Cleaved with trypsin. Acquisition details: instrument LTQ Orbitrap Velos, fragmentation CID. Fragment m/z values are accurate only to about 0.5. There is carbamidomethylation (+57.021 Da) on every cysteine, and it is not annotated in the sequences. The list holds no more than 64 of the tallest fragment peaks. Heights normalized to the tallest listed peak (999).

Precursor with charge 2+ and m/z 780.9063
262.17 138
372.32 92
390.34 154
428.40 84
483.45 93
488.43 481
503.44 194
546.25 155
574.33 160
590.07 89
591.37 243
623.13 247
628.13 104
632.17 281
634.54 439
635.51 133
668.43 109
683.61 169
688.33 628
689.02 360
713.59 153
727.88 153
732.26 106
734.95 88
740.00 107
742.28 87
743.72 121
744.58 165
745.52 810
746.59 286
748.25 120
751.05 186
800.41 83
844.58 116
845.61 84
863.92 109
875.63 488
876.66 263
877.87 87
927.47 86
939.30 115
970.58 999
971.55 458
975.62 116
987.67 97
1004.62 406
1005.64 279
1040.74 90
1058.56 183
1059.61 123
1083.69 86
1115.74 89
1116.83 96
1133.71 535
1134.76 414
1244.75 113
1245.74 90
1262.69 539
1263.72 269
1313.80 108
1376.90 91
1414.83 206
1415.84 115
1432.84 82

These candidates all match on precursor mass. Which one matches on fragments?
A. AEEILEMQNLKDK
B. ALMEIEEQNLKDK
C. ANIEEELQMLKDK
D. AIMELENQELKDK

ANIEEELQMLKDK, labeled C. Matched b and y ions by option: 8 for A, 11 for B, 15 for C and 12 for D.

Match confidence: very high
Peak assignments:
  745.52 y12^2+
  688.33 y11^2+
  1262.69 y10
  1133.71 y9
  875.63 y7
  634.54 y5
  1134.76 y9 isotope
  1004.62 y8
  632.17 y10^2+
  1005.64 y8 isotope
  1263.72 y10 isotope
  876.66 y7 isotope
  1414.83 b12
  503.44 y4
  1058.56 b9
  390.34 y3
  262.17 y2
  635.51 y5 isotope
  1059.61 b9 isotope
  1415.84 b12 isotope
  1244.75 y10-H2O
  668.43 b6-H2O
  987.67 y8-NH3
  372.32 y3-H2O
  927.47 b8
  428.40 b4